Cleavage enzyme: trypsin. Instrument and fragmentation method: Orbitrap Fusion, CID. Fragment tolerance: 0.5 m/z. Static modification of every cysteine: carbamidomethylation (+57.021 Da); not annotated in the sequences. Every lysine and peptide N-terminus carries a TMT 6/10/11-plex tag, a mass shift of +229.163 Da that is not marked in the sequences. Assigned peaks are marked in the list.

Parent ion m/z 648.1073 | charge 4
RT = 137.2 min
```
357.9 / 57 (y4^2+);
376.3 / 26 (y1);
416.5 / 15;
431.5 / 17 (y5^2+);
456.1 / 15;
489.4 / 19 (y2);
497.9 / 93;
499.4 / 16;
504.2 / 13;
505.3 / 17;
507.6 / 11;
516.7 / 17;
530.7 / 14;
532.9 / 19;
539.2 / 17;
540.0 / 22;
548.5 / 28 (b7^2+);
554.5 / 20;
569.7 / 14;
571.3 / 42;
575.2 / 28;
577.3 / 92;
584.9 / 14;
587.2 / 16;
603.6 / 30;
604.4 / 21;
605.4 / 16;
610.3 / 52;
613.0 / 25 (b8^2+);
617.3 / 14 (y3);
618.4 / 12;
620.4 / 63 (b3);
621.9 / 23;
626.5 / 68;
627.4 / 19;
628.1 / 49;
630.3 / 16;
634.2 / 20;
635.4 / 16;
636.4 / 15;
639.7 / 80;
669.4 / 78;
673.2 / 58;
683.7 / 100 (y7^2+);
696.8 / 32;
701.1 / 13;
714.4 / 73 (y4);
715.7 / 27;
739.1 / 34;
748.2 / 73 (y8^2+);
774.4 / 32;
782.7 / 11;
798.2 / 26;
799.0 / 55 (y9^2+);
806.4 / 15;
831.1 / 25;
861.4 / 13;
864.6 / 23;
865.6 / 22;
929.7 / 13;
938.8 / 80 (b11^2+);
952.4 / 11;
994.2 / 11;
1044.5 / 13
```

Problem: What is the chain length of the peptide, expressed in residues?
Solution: Its length is 15 residues.

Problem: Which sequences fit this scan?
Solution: EM[Oxidation]NPNYTEFKFPQIK
Confidence: near certain, 99%
Competing matches: none